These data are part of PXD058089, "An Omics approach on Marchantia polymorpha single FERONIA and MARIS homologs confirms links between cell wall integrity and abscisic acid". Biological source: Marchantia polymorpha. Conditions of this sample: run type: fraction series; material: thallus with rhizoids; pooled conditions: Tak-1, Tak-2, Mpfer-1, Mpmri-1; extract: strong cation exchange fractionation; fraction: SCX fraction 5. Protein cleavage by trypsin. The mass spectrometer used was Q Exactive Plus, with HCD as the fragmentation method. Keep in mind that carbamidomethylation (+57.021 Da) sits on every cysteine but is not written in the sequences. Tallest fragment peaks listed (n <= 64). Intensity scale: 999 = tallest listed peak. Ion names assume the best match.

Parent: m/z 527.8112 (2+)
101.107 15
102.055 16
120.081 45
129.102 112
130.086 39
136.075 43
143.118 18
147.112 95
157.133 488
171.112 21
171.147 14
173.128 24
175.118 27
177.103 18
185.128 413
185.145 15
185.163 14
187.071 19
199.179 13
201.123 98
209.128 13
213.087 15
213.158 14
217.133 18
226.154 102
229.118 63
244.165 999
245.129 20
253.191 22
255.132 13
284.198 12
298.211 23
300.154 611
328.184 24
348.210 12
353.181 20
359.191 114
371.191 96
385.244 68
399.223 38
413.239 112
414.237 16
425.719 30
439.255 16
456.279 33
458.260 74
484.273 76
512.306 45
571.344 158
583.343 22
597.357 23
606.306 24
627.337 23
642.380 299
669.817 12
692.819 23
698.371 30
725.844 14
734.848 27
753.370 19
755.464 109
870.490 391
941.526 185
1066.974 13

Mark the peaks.
101.107 [Imm-K], 129.102 [y1-H2O], 130.086 [y1-NH3], 147.112 [y1], 157.133 [a2], 185.128 [b2], 185.163 [int LV-CO], 187.071 [int AD], 201.123 [int DL-CO], 213.087 [int DP], 213.158 [int LV], 226.154 [y2-H2O], 229.118 [int DL], 244.165 [y2], 284.198 [int ALV], 298.211 [int LAL], 300.154 [b3], 328.184 [int LVD], 359.191 [y3], 371.191 [int ADLA], 385.244 [a4], 399.223 [int ALVD], 413.239 [b4], 456.279 [a5], 458.260 [y4], 484.273 [b5], 571.344 [y5], 597.357 [b6], 642.380 [y6], 755.464 [y7], 870.490 [y8], 941.526 [y9]

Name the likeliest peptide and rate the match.
LADLALVDPK
Confidence in the match: confident, 99%
Could also be: nothing close